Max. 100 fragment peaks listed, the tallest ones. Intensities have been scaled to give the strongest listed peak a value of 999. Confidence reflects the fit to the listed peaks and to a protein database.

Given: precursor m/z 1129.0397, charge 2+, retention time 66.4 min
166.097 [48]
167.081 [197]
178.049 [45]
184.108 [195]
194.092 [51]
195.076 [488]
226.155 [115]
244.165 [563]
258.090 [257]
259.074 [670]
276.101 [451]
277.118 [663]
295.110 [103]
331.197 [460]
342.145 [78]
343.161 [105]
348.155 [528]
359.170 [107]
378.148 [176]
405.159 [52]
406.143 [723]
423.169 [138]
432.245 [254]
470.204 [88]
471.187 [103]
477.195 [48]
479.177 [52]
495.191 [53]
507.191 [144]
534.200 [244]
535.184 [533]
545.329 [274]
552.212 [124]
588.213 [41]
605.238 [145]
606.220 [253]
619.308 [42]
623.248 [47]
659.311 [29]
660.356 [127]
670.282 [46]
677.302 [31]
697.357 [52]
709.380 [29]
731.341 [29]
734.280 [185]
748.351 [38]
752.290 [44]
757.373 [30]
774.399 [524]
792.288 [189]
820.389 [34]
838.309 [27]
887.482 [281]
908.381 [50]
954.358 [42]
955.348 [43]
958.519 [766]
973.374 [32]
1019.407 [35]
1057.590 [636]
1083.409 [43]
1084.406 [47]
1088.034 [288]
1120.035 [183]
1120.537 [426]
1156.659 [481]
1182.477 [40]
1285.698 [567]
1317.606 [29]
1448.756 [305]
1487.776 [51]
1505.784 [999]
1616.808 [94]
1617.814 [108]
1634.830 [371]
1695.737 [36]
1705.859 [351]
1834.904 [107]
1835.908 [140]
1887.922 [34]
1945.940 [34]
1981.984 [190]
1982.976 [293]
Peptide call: QM[Oxidation]FEAEGYEVVAINDLTSPK
Certainty: 0.99
Modifications: oxidation on M2 | Precursor error: +1.3 ppm | Matched intensity: 85% | Cleavages seen: 17 of 19 | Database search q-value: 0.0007 | Measured neutral mass: 2256.065 Da | Order not fixed by the main ion series: Q1-M2, P19-K20
Labelled peaks:
226.155	y_2-H2O
244.165	y_2
258.090	b_2-H2O
259.074	b_2-NH3
276.101	b_2
277.118	int. FE
295.110	int. M[Oxidation]F
331.197	y_3
343.161	int. IND
348.155	int. FEA
359.170	b_3-CH4SO
405.159	b_3-H2O
406.143	b_3-NH3
423.169	b_3
432.245	y_4
477.195	int. FEAE
479.177	int. EGYE
495.191	int. M[Oxidation]FEA
534.200	b_4-H2O
535.184	b_4-NH3
545.329	y_5
552.212	b_4
605.238	b_5-H2O
606.220	b_5-NH3
623.248	b_5
660.356	y_6
734.280	b_6-H2O
752.290	b_6
757.373	y_7-NH3
774.399	y_7
792.288	b_7-NH3
887.482	y_8
908.381	b_8-CH4SO
954.358	b_8-H2O
955.348	b_8-NH3
958.519	y_9
1057.590	y_10
1083.409	b_9-H2O
1084.406	b_9-H2O M+1
1120.035	parent-H2O^2
1120.537	parent-H2O^2 M+1
1156.659	y_11
1182.477	b_10-H2O
1285.698	y_12
1448.756	y_13
1487.776	y_14-H2O
1505.784	y_14
1616.808	y_15-H2O
1617.814	y_15-H2O M+1
1634.830	y_15
1705.859	y_16
1834.904	y_17
1835.908	y_17 M+1
1981.984	y_18
1982.976	y_18 M+1

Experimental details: Proteolysis: trypsin. What were the spectra measured on? Q Exactive HF.